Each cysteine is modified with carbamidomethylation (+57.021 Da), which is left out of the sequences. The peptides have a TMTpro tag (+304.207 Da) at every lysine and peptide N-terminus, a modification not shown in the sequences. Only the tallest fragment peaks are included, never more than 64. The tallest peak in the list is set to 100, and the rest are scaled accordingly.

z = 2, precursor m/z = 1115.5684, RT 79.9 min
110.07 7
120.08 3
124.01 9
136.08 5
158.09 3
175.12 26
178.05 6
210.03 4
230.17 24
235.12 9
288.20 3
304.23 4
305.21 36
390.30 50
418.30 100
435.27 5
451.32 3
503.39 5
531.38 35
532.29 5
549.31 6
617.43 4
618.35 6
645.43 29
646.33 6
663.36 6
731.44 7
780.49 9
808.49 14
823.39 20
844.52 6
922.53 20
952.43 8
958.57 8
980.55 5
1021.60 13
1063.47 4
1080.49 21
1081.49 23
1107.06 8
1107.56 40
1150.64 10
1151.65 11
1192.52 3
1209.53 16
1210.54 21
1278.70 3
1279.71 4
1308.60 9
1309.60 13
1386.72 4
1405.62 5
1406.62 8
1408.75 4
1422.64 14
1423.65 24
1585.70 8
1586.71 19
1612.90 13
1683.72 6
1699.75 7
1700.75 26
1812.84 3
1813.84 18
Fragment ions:
* 175.12 = y1 +R
* 288.20 = y2 +L
* 435.27 = y3 +F
* 549.31 = y4 +N
* 663.36 = y5 +N
* 823.39 = y6 +C
* 952.43 = y7 +E
* 1080.49 = y8 +Q
* 1209.53 = y9 +E
* 1308.60 = y10 +V
* 1422.64 = y11 +N
* 1585.70 = y12 +Y
* 1699.75 = y13 +N
* 1812.84 = y14 +I
* 418.30 = b1 +I
* 531.38 = b2 +I
* 645.43 = b3 +N
* 808.49 = b4 +Y
* 922.53 = b5 +N
* 1021.60 = b6 +V
* 1150.64 = b7 +E
* 1278.70 = b8 +Q
* 158.09 = y1-NH3
* 532.29 = y4-NH3
* 646.33 = y5-NH3
* 1063.47 = y8-NH3
* 1405.62 = y11-NH3
* 390.30 = a1
* 503.39 = a2
* 617.43 = a3
* 780.49 = a4
* 1107.06 = parent-NH3 2+
* 120.08 = imm. F
* 136.08 = imm. Y
* 305.21 = intact tag
* 1081.49 = y8 M+1
* 1151.65 = b7 M+1
* 1210.54 = y9 M+1
* 1279.71 = b8 M+1
* 1309.60 = y10 M+1
* 1406.62 = y11-NH3 M+1
Best candidate: IINYNVEQECNNFLR
Certainty: 0.99
Other candidates: n/a
Precursor error: +2.2 ppm
Matched intensity: 70%
Bond coverage: 14 of 14
Source protein: WASH complex subunit 5 (Washc5, Q8C2E7)

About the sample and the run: The study covers Acyrthosiphon pisum and Mus musculus. Sample conditions: material: tissue membrane protein fraction (pooled TMT mix of six tissues); tmt channels: kidney, heart, brain, liver, brown adipose tissue, white adipose tissue (2 replicates each), tissue mixture; extract: SDC-ACE enriched de-palmitoylated peptides; method: TMTpro labelling, high pH RP fractionation, Orbitrap Exploris 480, HCD; fraction: high pH fraction 05. The peptides come from proteins digested with trypsin. MS2 fragmentation method: HCD.